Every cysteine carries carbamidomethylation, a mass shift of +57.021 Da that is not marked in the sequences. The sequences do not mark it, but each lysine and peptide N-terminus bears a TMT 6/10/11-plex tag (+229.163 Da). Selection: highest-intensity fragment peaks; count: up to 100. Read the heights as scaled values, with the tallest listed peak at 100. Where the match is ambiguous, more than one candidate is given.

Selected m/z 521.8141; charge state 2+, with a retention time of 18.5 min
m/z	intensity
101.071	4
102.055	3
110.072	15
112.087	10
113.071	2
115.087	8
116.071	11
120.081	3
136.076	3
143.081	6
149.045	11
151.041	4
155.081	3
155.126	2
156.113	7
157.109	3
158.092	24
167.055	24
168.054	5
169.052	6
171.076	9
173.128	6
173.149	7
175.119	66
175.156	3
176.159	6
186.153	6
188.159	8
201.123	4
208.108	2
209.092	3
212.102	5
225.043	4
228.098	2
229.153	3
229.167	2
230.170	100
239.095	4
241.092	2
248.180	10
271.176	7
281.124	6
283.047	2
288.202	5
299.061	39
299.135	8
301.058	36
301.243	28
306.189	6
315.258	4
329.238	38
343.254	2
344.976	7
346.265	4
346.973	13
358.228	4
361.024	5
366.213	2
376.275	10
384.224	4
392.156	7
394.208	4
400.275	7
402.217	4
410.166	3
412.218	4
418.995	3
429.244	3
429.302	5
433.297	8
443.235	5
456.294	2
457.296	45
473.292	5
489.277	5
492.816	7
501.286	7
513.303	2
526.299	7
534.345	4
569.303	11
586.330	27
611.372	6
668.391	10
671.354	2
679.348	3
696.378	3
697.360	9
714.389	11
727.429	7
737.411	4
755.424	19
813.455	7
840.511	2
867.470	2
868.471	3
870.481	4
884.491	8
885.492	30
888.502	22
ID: VQPGGSLR (99%)
Calculated mass: 1041.6134 Da; Mass error: +0.3 ppm; Matched intensity: 48%; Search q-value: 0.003; Observed mass: 1041.614 Da; Specificity: one end was not made by the enzyme; Stretches of unproven order: none
Annotated peaks:
230.170  whole tag
175.119  y1
457.296  b2
329.238  b1
301.243  a1
586.330  y6
158.092  y1-NH3
755.424  b6
714.389  y7
569.303  y6-NH3
112.087  imm R-NH3
668.391  b5
697.360  y7-NH3
299.135  internal-PGGS
727.429  a6
271.176  y2-NH3
611.372  b4
429.302  a2
212.102  internal-PGG
489.277  y5
288.202  y2
412.218  internal-PGGSL
101.071  imm Q
737.411  b6-H2O
696.378  y7-H2O
157.109  y1-H2O
513.303  p-NH3++

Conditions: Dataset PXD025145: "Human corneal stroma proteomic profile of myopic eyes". Sample origin: Homo sapiens. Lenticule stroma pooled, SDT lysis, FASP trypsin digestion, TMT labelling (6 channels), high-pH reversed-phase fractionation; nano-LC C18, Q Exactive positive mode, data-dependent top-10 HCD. Conditions of this sample: run type: fraction series; material: corneal stroma tissue (surgical lenticule); clinical group: myopia; tmt channels: low myopia (3 pools) and high myopia (3 pools); fraction: fraction 8. The sample was digested using trypsin. The instrument was Q Exactive, and the fragmentation method was HCD.